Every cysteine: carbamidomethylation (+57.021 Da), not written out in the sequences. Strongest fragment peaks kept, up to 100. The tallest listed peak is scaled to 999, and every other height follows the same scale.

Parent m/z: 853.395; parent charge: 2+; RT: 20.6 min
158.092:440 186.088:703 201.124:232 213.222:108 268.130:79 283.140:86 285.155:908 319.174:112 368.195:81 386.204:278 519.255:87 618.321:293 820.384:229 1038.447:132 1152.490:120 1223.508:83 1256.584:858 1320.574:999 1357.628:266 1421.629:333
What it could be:
1) NAVTPANAM(ox)SDVAESGR (very strong, 99%)
PTMs: oxidation on M9; Elemental formula: C67H112N22O28S; Monoisotopic mass: 1704.7737 Da; Share of listed intensity explained: 98%; Cleavages seen: 10 of 16; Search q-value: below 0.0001; Precursor neutral mass: 1704.775 Da; Order not shown by the fragments: N1-A2, A8-M9, S10-D11, A13-E14, S15-R17
Assigned peaks: 158.09: a2; 186.09: b2; 201.12: internal-VT; 268.13: b3-NH3; 283.14: internal-PAN; 285.16: b3; 319.17: y3; 368.20: b4-H2O; 386.20: b4; 519.26: y5; 618.32: y6; 820.38: y8; 1038.45: y10; 1152.49: y11; 1223.51: y12; 1256.58: y13-CH4SO; 1320.57: y13; 1357.63: y14-CH4SO; 1421.63: y14

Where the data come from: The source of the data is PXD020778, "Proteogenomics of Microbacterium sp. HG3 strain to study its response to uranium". Material from Microbacterium sp. was analysed. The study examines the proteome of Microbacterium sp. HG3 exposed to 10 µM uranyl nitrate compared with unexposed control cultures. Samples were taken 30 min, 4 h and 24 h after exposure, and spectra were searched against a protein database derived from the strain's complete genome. Sample details: strain: HG3. Digestion was done with trypsin. Mass spectrometer: Q Exactive HF.